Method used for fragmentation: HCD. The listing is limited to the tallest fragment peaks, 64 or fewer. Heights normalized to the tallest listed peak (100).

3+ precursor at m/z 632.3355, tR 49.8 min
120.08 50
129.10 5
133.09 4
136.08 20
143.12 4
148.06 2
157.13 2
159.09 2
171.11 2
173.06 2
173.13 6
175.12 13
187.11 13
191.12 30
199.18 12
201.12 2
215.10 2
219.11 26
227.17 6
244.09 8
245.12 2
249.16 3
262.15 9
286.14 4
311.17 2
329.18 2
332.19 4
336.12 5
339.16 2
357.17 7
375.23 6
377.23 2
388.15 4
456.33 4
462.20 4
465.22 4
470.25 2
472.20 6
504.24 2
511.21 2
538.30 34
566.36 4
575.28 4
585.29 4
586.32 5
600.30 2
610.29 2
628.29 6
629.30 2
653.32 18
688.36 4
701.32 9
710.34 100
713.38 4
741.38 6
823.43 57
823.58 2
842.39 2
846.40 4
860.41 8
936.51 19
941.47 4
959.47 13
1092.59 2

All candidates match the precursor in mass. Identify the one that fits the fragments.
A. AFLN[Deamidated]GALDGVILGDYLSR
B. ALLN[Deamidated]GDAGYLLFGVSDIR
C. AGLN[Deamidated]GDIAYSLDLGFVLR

Best fit: A

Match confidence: 99%
Fragment ions:
120.08: F immonium
136.08: Y immonium
143.12: int LG-CO
171.11: int LG
173.06: int N[Deamidated]G
173.13: int LS-CO
175.12: y(1)
191.12: a(2)
199.18: int IL-CO
201.12: int LS
219.11: b(2)
227.17: int IL
244.09: int N[Deamidated]GA
245.12: y(2)-NH3
262.15: y(2)
286.14: int LN[Deamidated]G
332.19: b(3)
336.12: int GDY
357.17: int LN[Deamidated]GA
375.23: y(3)
504.24: b(5)
538.30: y(4)
575.28: b(6)
653.32: y(5)
688.36: b(7)
710.34: y(6)
823.43: y(7)
842.39: b(9)-H2O
860.41: b(9)
936.51: y(8)
941.47: b(10)-H2O
959.47: b(10)
1092.59: y(10)